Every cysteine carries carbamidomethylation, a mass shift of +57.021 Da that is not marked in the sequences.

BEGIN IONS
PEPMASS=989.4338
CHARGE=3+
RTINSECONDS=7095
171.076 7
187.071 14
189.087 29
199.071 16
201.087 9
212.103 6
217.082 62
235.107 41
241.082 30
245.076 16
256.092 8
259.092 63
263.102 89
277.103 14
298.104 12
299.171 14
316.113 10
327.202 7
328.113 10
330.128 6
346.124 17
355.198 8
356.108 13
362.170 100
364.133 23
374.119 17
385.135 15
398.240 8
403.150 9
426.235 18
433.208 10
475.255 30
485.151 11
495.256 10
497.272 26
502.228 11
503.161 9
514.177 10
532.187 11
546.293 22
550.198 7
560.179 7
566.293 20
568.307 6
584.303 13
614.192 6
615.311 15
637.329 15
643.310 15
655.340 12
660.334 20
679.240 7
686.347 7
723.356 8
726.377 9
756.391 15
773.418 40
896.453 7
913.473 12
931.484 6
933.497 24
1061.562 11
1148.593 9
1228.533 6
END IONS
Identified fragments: 277.10 -> y2 +EE, 364.13 -> y3 +S, 550.20 -> y5 +GE, 679.24 -> y6 +E, 263.10 -> b2 +DF, 362.17 -> b3 +V, 475.26 -> b4 +I, 546.29 -> b5 +A, 660.33 -> b6 +N, 773.42 -> b7 +I, 931.48 -> b9 +SA, 259.09 -> y2-H2O, 346.12 -> y3-H2O, 532.19 -> y5-H2O, 643.31 -> b6-NH3, 756.39 -> b7-NH3, 913.47 -> b9-H2O, 235.11 -> a2, 187.07 -> internal-EG, 189.09 -> internal-ES-CO, 199.07 -> internal-ES-H2O, 201.09 -> internal-AE, 217.08 -> internal-ES, 245.08 -> internal-ED, 298.10 -> internal-EEG-H2O, 299.17 -> internal-IAN, 316.11 -> internal-EEG, 330.13 -> internal-AEE, 355.20 -> internal-PSGL, 356.11 -> internal-EED-H2O, 374.12 -> internal-EED, 398.24 -> internal-VIAN, 426.24 -> internal-PSGLA, 497.27 -> internal-PSGLAA, 503.16 -> internal-EEED
Leading candidate: DFVIANISAPSGLAASAAEEEDEEGESEE - good
Modified residues: none; Monoisotopic mass: 2965.2836 Da; Precursor mass error: -1.4 ppm; Explained intensity: 72%; Bond coverage: 11 of 28; Protein: Large ribosomal subunit protein bL25 (rplY, Q5LV90); Location: 179-207; Neutral mass: 2965.280 Da

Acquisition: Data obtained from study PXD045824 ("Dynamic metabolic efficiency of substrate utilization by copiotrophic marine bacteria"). Species in the dataset: Alteromonas macleodii and Ruegeria pomeroyi DSS-3. The sample: strain: DSS-3; material: cells; medium: acetate. The sample was digested using trypsin. The experiment used Orbitrap Fusion as its mass spectrometer.